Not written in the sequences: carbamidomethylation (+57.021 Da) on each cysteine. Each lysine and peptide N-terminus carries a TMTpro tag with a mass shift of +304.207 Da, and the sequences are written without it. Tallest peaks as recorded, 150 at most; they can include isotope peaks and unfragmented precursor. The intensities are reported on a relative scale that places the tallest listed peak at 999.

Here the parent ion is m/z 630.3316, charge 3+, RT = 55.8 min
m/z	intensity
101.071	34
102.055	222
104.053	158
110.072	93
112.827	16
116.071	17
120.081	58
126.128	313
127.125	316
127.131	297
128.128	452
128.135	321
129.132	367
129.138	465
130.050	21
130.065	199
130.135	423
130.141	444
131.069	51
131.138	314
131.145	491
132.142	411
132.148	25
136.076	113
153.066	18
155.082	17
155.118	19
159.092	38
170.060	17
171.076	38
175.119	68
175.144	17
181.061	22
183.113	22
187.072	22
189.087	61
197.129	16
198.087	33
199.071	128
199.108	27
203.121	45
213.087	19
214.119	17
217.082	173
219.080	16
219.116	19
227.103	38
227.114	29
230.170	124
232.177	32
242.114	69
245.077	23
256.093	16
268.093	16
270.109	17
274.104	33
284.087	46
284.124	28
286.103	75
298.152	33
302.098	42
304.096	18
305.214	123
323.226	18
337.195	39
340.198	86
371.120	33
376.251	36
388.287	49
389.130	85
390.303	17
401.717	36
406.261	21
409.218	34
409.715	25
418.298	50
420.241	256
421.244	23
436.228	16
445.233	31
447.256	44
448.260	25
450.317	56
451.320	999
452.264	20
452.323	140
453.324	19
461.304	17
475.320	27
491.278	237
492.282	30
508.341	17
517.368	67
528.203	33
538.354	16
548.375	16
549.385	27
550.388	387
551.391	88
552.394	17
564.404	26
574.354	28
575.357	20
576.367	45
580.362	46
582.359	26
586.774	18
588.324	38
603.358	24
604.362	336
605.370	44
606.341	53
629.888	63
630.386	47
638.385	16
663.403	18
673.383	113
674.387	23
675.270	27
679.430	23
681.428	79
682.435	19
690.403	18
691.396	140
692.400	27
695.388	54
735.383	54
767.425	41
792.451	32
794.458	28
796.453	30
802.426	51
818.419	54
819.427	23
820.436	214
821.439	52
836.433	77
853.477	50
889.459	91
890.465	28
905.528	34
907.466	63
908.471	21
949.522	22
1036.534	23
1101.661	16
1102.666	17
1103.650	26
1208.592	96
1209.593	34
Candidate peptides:
- N(+0.98)ALSESEGDMVK: near certain
Formula: C67[13C]14H135N15[15N]4O29S; Precursor mass error: -0.8 ppm; Explained intensity: 73%; Cleavages seen: 11 of 11
Peak assignments: y1 = 451.320; tag reporter = 131.145; tag reporter = 129.138; tag reporter = 128.128; tag reporter = 130.141; tag reporter = 130.135; tag reporter = 132.142; y2 = 550.388; tag reporter = 129.132; b3 = 604.362; tag reporter = 128.135; tag reporter = 127.125; tag reporter = 131.138; tag reporter = 126.128; tag reporter = 127.131; b1 = 420.241; b2 = 491.278; E immonium = 102.055; b5 = 820.436; int SE = 217.082; M immonium = 104.053; y1 13C = 452.323; b4 = 691.396; int SE-H2O = 199.071; intact tag = 305.214; b4-H2O = 673.383; b6-H2O = 889.459; y2 13C = 551.391; int SEGD = 389.130; y3 = 681.428; b6 = 907.466; int SE-CO = 189.087; y11++ = 735.383; b5 13C = 821.439; b5-H2O = 802.426; y5 = 853.477; int EGD-H2O = 284.087; a3 = 576.367; b3 13C = 605.370; int EGD = 302.098; int SEG = 274.104; y4 = 796.453; b2 13C = 492.282; b6-H2O 13C = 890.465; b4 13C = 692.400; tag reporter = 132.148; b1 13C = 421.244; b4-H2O 13C = 674.387; int EG = 187.072; b6 13C = 908.471; y1 13C2 = 453.324; y3 13C = 682.435; int GDM = 304.096; a4 = 663.403; y2 13C2 = 552.394; int SEG-H2O = 256.093

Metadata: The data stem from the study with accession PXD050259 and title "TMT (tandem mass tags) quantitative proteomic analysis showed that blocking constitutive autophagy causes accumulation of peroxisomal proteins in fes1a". Species of origin: Arabidopsis thaliana. Protease used: trypsin. Instrument: Q Exactive HF, HCD.